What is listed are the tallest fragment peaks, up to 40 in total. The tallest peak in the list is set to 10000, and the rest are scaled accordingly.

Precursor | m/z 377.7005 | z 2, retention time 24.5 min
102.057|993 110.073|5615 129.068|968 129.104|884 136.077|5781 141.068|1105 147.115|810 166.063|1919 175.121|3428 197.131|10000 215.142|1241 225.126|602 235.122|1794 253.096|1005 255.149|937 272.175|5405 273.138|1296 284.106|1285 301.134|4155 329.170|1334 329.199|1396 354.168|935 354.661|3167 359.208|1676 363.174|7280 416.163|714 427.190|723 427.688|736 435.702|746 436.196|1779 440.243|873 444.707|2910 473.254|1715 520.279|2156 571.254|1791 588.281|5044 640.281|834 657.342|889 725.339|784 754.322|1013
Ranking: {"PHSSGAAK": "40%"}
Measured neutral mass: 753.386 Da
Marked peaks:
102.057|993[?] 110.073|5615[Imm-H] 129.068|968[?] 129.104|884[y1-H2O] 136.077|5781[?] 141.068|1105[?] 147.115|810[y1] 166.063|1919[?] 175.121|3428[?] 197.131|10000[?] 215.142|1241[?] 225.126|602[?] 235.122|1794[b2] 253.096|1005[?] 255.149|937[?] 272.175|5405[?] 273.138|1296[?] 284.106|1285[?] 301.134|4155[?] 329.170|1334[y7++] 329.199|1396[?] 354.168|935[?] 354.661|3167[?] 359.208|1676[?] 363.174|7280[?] 416.163|714[?] 427.190|723[?] 427.688|736[?] 435.702|746[?] 436.196|1779[?] 440.243|873[?] 444.707|2910[?] 473.254|1715[?] 520.279|2156[y6] 571.254|1791[?] 588.281|5044[?] 640.281|834[?] 657.342|889[y7] 725.339|784[?] 754.322|1013[?]

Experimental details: Experimental condition: material: bacterial cells; medium: meat simulation medium; time: exponential growth phase. Protease: trypsin. The spectra come from Q Exactive HF-X, and fragmentation was by HCD.